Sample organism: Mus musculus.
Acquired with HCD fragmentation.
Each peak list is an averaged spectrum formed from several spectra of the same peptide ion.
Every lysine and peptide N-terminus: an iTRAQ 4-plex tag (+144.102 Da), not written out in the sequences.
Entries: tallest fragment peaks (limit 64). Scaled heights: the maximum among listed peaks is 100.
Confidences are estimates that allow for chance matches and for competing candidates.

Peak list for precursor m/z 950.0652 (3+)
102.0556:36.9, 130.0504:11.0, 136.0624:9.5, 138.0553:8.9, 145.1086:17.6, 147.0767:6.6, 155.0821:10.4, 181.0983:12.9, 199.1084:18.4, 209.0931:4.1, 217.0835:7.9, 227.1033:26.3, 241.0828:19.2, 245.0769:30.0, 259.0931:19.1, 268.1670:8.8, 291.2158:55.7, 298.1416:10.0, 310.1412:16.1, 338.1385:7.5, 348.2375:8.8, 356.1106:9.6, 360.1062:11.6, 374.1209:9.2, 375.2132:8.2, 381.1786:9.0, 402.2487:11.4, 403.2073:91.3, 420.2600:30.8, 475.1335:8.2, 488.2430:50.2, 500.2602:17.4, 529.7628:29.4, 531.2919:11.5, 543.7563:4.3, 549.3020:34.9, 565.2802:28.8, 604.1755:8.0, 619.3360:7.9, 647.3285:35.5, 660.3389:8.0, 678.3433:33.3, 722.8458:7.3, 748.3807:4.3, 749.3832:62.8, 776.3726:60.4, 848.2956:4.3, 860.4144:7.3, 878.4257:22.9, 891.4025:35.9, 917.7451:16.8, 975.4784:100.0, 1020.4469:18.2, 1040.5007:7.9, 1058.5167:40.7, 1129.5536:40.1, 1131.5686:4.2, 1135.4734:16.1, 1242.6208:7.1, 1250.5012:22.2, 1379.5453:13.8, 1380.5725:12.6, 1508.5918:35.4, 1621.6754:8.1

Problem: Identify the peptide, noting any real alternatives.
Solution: GSNPFEDEDDEELAT(ph)PEAEEEK (almost certain, 99%)

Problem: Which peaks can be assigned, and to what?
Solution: Imm-E (102.06), intact tag (145.11), int(PE-CO) (199.11), int(PE-H2O) (209.09), int(ED-CO) (217.08), int(PE) (227.10), int(EE-H2O) (241.08), int(ED) (245.08), int(EE) (259.09), y1 (291.22), int(PEA) (298.14), int(EDE-H2O) (356.11), int(DED) (360.11), int(EDE) (374.12), a3 (375.21), y2-H2O (402.25), b3 (403.21), y2 (420.26), int(DEDD) (475.13), y7(2+) (488.24), b4 (500.26), y8-H3PO4(2+) (529.76), y3-H2O (531.29), y3 (549.30), y9-H3PO4(2+) (565.28), a5 (619.34), b5 (647.33), y4-H2O (660.34), y4 (678.34), a6 (748.38), y5 (749.38), b6 (776.37), y6-H2O (860.41), y6 (878.43), b7 (891.40), y7 (975.48), b8 (1020.45), y8-H3PO4 (1058.52), y9-H3PO4 (1129.55), b9 (1135.47), b10 (1250.50), b11 (1379.55), b12 (1508.59), b13 (1621.68)

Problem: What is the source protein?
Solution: Exocyst complex component 8 (Exoc8, Q6PGF7), residues 299 to 320.

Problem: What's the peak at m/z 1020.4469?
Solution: The annotation at m/z 1020.4469 is b8, which stands for the first 8 residues (GSNPFEDE), charge 1+.

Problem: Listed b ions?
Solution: b3, b4, b5, b6, b7, b8, b9, b10, b11, b12 and b13.

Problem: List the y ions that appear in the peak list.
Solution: y1, y2, y3, y4, y5, y6 and y7.